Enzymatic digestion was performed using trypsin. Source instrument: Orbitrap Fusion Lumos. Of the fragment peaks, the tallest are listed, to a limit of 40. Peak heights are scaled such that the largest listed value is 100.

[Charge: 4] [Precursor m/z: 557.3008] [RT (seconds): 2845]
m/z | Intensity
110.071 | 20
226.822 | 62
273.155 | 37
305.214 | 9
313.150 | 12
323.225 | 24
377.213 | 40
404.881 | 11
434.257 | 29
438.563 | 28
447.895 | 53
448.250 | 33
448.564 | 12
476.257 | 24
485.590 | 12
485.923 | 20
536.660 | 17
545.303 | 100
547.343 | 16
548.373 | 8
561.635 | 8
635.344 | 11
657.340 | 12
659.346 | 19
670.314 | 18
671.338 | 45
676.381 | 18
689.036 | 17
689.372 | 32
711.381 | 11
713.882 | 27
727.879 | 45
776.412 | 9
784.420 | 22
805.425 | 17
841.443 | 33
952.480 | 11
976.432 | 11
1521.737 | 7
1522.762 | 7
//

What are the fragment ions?
imm H = 110.071, y5(2+) = 273.155, intact tag = 305.214, y3 = 377.213, b7(3+) = 404.881, b1 = 434.257, b8(3+) = 447.895, y4 = 448.250, b9(3+) = 485.590, b9(3+) M+1 = 485.923, y5 = 545.303, b2 = 547.343, y6 = 659.346, b8(2+) = 671.338, b3 = 676.381, y12(2+) = 711.381, b9(2+) = 727.879, b10(2+) = 784.420, b4 = 805.425, b11(2+) = 841.443

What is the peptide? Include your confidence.
(tmtpro)-ELEEHNRELLNPATTR
Estimated confidence: 0.99
Could also be: nothing close

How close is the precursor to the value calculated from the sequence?
+0.7 ppm, based on a calculated m/z of 557.3004.

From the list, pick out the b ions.
b1, b2, b3, b4, b7, b8, b9, b10 and b11.

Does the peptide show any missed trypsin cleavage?
Uncut after R7; total 1.